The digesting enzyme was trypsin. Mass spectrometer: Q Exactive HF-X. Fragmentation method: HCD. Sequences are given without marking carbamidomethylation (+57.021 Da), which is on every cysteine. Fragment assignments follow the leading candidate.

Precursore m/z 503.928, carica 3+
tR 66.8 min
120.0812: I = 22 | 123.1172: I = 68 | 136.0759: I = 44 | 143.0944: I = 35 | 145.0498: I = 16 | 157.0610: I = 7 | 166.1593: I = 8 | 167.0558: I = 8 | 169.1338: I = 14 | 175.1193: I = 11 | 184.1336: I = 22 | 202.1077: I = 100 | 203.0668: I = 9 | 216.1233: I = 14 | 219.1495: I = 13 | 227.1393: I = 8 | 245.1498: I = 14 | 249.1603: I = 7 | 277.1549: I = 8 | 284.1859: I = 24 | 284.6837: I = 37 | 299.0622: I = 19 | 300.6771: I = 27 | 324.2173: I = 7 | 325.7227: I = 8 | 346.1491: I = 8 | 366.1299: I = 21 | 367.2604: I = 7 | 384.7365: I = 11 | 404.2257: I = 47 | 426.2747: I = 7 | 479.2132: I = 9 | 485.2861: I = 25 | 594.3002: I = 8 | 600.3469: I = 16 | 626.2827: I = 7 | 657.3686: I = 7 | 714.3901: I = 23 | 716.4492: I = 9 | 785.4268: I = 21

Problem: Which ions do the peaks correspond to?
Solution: y1 = 175.1193; y4 = 404.2257; y6 = 600.3469; y6^2 = 300.6771; y7 = 657.3686; y8 = 714.3901; y9 = 785.4268; b2 = 203.0668; b3 = 366.1299; b4 = 479.2132; b5 = 626.2827; y5-H2O = 485.2861; imm(F) = 120.0812; imm(Y) = 136.0759

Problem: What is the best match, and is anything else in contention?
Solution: SDYLFVAGGPVGTAR
Estimated confidence: 99%

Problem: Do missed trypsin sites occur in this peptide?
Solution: None present.

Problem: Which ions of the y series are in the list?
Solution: y1, y4, y6, y7, y8 and y9.

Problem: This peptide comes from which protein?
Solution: Superoxide dismutase (Esi_0056_0049, D8LPY1), residues 85 to 99.